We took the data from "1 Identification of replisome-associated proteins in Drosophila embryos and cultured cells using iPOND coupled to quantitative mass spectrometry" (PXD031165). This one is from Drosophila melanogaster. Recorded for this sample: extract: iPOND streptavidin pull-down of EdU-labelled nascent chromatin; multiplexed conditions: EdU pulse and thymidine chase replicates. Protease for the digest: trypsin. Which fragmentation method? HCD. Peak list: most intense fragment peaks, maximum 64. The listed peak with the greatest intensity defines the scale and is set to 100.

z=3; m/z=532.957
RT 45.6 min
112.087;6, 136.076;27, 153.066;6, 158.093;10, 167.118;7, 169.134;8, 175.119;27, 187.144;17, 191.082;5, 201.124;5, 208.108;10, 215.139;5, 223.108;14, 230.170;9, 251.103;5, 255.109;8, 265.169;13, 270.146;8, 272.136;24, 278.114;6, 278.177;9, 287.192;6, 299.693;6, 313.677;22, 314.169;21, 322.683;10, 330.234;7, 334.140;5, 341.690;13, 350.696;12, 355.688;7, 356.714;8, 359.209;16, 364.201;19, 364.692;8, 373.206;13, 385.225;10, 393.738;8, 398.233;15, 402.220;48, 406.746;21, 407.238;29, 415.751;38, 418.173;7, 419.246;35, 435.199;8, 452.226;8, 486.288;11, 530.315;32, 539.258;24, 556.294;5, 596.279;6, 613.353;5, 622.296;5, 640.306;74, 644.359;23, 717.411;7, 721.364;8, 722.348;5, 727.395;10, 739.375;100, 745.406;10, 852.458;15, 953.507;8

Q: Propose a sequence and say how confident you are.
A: GDK[+229.1629]NTIVTSYNR 0.99

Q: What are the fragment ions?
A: 112.087 is imm. R-NH3 | 136.076 is imm. Y | 158.093 is y1-NH3 | 175.119 is y1 | 187.144 is int(TI-CO) | 201.124 is int(VT) | 215.139 is int(TI) | 223.108 is int(SY-CO) | 230.170 is tag ion | 251.103 is int(SY) | 272.136 is y2-NH3 | 278.114 is int(YN) | 313.677 is b4-H2O++ | 314.169 is b4-NH3++ | 322.683 is b4++ | 364.201 is b5-H2O++ | 364.692 is b5-NH3++ | 373.206 is b5++ | 435.199 is y3-NH3 | 452.226 is y3 | 530.315 is b3 | 539.258 is y4 | 622.296 is y5-H2O | 640.306 is y5 | 644.359 is b4 | 717.411 is a5 | 721.364 is y6-H2O | 722.348 is y6-NH3 | 727.395 is b5-H2O | 739.375 is y6 | 745.406 is b5 | 852.458 is y7 | 953.507 is y8

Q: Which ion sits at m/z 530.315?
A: The ion b3 gives the peak at m/z 530.315; it corresponds to the first 3 residues (GDK), charge 1+.

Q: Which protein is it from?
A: Aconitate hydratase, mitochondrial (mAcon1, Q9VIE8), residues 471 to 482.

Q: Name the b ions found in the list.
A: b3, b4 and b5.